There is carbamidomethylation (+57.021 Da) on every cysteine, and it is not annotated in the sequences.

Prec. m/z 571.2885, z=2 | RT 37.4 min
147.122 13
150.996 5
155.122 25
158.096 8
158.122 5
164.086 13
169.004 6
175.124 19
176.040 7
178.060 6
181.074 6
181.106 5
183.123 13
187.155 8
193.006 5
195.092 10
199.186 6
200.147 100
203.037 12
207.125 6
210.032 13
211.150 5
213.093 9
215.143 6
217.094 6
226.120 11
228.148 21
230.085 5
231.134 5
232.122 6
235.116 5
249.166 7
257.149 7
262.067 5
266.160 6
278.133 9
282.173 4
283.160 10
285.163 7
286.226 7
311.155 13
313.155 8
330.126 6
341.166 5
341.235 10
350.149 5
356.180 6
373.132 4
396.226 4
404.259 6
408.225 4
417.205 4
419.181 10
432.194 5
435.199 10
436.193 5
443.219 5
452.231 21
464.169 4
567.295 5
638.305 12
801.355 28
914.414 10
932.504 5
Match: NIIYADNYR
Assignment confidence: near certain, 99%
Modified residues: none; Theoretical neutral mass: 1140.5564 Da; Precursor error: +5.3 ppm; Cleavages seen: 5 of 8; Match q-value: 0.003
Assignments:
- y1-NH3, 158.10
- y1, 175.12
- a2, 200.15
- b3, 341.24
- y3-NH3, 435.20
- y3, 452.23
- y5, 638.31
- y6, 801.36
- y7, 914.41

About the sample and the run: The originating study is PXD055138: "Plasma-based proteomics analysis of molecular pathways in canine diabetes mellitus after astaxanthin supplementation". The sample originates from Canis lupus familiaris. Plasma protein clean-up, urea solubilisation, DTT reduction, iodoacetamide alkylation, tryptic digestion; nano-LC (Ultimate 3000, C18) with positive-mode MS/MS on a Bruker Q-TOF compact; MaxQuant label-free quantification. Recorded for this sample: material: blood plasma (pooled within group); health: diabetes mellitus; time: day 0; method: nano-LC C18, positive mode, Q-TOF compact, label-free. The sample was digested using trypsin.